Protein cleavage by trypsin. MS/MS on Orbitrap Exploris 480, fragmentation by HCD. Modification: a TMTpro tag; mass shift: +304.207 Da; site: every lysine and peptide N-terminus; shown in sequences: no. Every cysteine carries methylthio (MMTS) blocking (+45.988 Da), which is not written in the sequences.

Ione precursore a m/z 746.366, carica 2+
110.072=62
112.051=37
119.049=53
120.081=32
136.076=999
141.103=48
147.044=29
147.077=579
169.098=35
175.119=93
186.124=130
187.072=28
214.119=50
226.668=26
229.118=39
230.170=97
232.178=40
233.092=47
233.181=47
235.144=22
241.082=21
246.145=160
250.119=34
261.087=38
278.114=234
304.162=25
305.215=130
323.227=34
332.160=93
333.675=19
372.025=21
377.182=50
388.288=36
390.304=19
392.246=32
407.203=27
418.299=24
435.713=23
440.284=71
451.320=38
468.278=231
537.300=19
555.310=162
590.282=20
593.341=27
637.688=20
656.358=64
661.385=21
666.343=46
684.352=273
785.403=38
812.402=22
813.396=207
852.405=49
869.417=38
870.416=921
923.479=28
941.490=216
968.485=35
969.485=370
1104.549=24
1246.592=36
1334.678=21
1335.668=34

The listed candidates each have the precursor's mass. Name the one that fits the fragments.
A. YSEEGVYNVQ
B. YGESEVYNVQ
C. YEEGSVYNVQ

The peptide is YSEEGVYNVQ (A).

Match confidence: 0.99
Identified fragments:
  136.076 imm(Y)
  870.416 b5
  147.077 y1
  969.485 b6
  684.352 b3
  278.114 int(YN)
  468.278 b1
  941.490 a6
  813.396 b4
  555.310 b2
  246.145 y2
  186.124 int(NV-CO)
  305.215 intact tag
  440.284 a1
  656.358 a3
  377.182 int(VYN)
  214.119 int(NV)
  852.405 b5-H2O
  666.343 b3-H2O
  229.118 y2-NH3
  785.403 a4
  1246.592 b8
  250.119 int(YN-CO)
  187.072 int(EG)
  537.300 b2-H2O